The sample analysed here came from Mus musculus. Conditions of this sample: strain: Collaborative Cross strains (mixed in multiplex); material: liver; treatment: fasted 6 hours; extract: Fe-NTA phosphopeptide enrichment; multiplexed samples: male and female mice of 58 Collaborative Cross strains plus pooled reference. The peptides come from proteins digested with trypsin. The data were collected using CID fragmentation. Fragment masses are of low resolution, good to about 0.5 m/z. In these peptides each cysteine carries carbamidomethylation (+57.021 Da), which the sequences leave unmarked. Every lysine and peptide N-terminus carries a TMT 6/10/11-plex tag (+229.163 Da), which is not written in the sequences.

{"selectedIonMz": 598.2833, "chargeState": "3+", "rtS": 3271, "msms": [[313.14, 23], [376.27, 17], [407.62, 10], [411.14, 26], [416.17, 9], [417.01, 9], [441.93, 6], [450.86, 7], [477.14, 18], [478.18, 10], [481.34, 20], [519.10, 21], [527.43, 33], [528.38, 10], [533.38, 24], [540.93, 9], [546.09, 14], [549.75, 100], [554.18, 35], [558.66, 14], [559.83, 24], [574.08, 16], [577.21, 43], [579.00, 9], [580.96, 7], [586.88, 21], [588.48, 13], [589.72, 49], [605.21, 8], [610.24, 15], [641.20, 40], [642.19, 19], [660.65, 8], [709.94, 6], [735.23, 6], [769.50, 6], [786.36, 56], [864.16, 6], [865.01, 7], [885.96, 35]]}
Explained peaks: {"y1": 376.27, "y2": 477.14, "y3": 605.21, "y5²⁺": 416.17, "y8²⁺": 577.21, "b3": 641.20, "y6-H3PO4²⁺": 450.86, "b6-H3PO4": 864.16, "b7-H3PO4²⁺": 481.34, "b3 M+1": 642.19}
Top hit: S(+79.97)PFPGS(+79.97)PEQTK, probability 99%
Mods: phosphorylation on S1 and phosphorylation on S6 | Elemental formula: C68[13C]8H121N15[15N]2O28P2 | Theoretical neutral mass: 1791.8251 Da | Matched intensity: 23% | Backbone bonds with an ion: 5 of 10 | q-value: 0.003 | Protein: tRNA (guanine-N(7)-)-methyltransferase non-catalytic subunit WDR4 (Wdr4, Q9EP82) | Protein positions: 392-402 | Observed mass: 1791.828 Da | Order not fixed by the main ion series: S1-F3, P4-S6, P7-E8